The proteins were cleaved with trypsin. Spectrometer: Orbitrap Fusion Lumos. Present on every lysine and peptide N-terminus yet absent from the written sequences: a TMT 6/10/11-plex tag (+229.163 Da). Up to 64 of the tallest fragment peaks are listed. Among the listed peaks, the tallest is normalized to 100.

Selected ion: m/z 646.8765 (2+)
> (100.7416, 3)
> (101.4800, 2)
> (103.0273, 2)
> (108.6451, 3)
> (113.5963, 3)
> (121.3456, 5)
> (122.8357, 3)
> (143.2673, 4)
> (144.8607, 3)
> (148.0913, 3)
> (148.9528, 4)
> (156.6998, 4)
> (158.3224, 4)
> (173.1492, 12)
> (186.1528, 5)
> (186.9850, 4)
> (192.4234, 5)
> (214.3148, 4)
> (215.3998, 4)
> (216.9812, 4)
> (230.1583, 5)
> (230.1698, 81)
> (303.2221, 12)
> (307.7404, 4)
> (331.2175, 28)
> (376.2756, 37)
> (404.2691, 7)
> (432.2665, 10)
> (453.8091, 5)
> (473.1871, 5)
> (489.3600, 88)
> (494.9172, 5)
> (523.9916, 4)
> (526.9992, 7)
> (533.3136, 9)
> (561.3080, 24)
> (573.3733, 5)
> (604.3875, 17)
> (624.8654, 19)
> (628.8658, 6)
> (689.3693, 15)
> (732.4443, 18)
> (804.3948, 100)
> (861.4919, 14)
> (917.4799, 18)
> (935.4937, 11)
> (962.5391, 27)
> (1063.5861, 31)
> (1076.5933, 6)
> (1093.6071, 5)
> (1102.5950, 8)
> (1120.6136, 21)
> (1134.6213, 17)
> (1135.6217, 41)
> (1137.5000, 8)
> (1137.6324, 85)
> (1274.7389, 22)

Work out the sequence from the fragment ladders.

The precursor m/z of 646.8765 at charge 2+ translates to a neutral mass of 1291.738 Da.

Series: y; read from: C-terminus; start: water plus a proton (19.018):
y1 376.2756: +357.2578 = K(+229.16)
y2 489.3600: +113.0844 = L/I
y3 604.3875: +115.0275 = D
y4 732.4443: +128.0568 = Q
y5 861.4919: +129.0476 = E
y6 962.5391: +101.0472 = T
From the end of the y ladder to the whole peptide (MH+): 330.21 = T with the terminal +229.16

b-ion series, N-terminus onward, starting at 1.007 (a proton):
b1 331.2175: +330.2102 = T with the terminal +229.16
b2 432.2665: +101.0490 = T
b3 561.3080: +129.0415 = E
b4 689.3693: +128.0613 = Q
b5 804.3948: +115.0255 = D
b6 917.4799: +113.0851 = L/I
From the end of the b ladder to the whole peptide (MH+, less water): 357.26 = K(+229.16)

The spectrum matches TTEQDLK, whose calculated mass is 1291.739 Da. Note that the steps do not separate L from I.

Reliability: 0.99
Interpreted peaks: 376.2756 y1+ +K | 489.3600 y2+ +L | 604.3875 y3+ +D | 732.4443 y4+ +Q | 861.4919 y5+ +E | 962.5391 y6+ +T | 331.2175 b1+ +T | 432.2665 b2+ +T | 561.3080 b3+ +E | 689.3693 b4+ +Q | 804.3948 b5+ +D | 917.4799 b6+ +L | 303.2221 a1+ | 404.2691 a2+ | 533.3136 a3+ | 230.1698 whole tag